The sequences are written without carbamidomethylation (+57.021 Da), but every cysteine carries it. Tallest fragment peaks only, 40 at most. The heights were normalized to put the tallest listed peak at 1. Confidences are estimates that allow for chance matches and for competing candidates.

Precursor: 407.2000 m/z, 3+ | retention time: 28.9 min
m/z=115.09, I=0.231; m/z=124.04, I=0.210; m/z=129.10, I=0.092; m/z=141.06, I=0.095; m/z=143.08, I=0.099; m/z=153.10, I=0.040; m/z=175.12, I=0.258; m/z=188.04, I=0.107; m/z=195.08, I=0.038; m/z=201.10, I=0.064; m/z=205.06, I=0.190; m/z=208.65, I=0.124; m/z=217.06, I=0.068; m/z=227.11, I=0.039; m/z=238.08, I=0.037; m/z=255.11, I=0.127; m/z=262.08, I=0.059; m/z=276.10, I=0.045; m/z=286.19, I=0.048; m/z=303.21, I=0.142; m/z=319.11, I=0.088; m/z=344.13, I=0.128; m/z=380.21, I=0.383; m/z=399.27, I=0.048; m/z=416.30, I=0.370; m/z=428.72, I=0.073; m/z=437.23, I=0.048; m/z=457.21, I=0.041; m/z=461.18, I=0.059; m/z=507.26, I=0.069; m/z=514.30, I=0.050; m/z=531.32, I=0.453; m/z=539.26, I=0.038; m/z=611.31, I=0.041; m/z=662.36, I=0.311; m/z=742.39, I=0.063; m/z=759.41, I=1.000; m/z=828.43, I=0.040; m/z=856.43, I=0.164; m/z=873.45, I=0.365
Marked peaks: a2 (115.09), b2 (143.08), y1 (175.12), int. GM[+15.9949] (205.06), y3++ (208.65), int. M[+15.9949]N (262.08), int. AGM[+15.9949] (276.10), y2-NH3 (286.19), y2 (303.21), int. GM[+15.9949]N (319.11), int. PMD (344.13), y6++ (380.21), y3-NH3 (399.27), y3 (416.30), y7-NH3++ (428.72), y7++ (437.23), int. PMDL (457.21), b5 (461.18), y9-CH4SO++ (507.26), y4-NH3 (514.30), y4 (531.32), y9++ (539.26), y5 (662.36), y6-NH3 (742.39), y6 (759.41), y7-NH3 (856.43), y7 (873.45)
Candidate peptides:
- AAGM[+15.9949]NPMDLKR (99%)
Formula: C49H86N16O16S2
Calculated mass: 1218.5849 Da
Explained intensity: 83%
Cleavages seen: 8 of 10
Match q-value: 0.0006
Precursor neutral mass: 1218.578 Da
Stretches of unproven order: G3-M4

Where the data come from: The protein sample was treated with trypsin for digestion. The instrument was Orbitrap Fusion Lumos, and the fragmentation method was HCD.